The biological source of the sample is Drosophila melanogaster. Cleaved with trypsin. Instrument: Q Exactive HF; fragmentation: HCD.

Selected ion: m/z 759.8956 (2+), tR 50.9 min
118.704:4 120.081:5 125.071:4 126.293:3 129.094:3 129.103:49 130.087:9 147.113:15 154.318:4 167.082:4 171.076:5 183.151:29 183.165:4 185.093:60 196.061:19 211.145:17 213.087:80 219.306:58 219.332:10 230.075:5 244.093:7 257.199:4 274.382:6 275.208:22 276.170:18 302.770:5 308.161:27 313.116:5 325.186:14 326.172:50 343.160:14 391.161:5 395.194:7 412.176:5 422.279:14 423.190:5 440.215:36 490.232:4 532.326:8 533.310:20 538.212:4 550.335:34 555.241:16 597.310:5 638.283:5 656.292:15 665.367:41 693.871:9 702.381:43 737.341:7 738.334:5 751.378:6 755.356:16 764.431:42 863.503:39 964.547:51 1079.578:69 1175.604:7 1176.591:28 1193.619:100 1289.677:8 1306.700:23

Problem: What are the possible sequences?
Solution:
1. DPLNDTVVDQFKK | 0.99

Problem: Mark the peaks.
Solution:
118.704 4 unassigned
120.081 5 imm(F)
125.071 4 unassigned
126.293 3 unassigned
129.094 3 unassigned
129.103 49 y1-H2O
130.087 9 y1-NH3
147.113 15 y1
154.318 4 unassigned
167.082 4 unassigned
171.076 5 unassigned
183.151 29 int(PL-CO)
183.165 4 unassigned
185.093 60 a2
196.061 19 unassigned
211.145 17 int(PL)
213.087 80 b2
219.306 58 unassigned
219.332 10 unassigned
230.075 5 int(ND)
244.093 7 int(DQ)
257.199 4 y2-H2O
274.382 6 unassigned
275.208 22 y2
276.170 18 int(FK)
302.770 5 unassigned
308.161 27 b3-H2O
313.116 5 unassigned
325.186 14 int(PLN)
326.172 50 b3
343.160 14 int(LND)
391.161 5 int(DQF)
395.194 7 unassigned
412.176 5 unassigned
422.279 14 y3
423.190 5 b4-NH3
440.215 36 b4
490.232 4 int(VDQF)
532.326 8 y4-H2O
533.310 20 y4-NH3
538.212 4 b5-NH3
550.335 34 y4
555.241 16 b5
597.310 5 y10++
638.283 5 b6-H2O
656.292 15 b6
665.367 41 y5
693.871 9 y12-NH3++
702.381 43 y12++
737.341 7 b7-H2O
738.334 5 b7-NH3
751.378 6 p-NH3++
755.356 16 b7
764.431 42 y6
863.503 39 y7
964.547 51 y8
1079.578 69 y9
1175.604 7 y10-H2O
1176.591 28 y10-NH3
1193.619 100 y10
1289.677 8 y11-NH3
1306.700 23 y11

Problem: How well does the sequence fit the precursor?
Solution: We calculate m/z 759.8936, so the error is +2.7 ppm.

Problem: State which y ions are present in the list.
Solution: y1, y2, y3, y4, y5, y6, y7, y8, y9, y10, y11 and y12.

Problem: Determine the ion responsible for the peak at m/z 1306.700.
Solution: It is y11 at m/z 1306.700: the last 11 residues (LNDTVVDQFKK), charge 1+.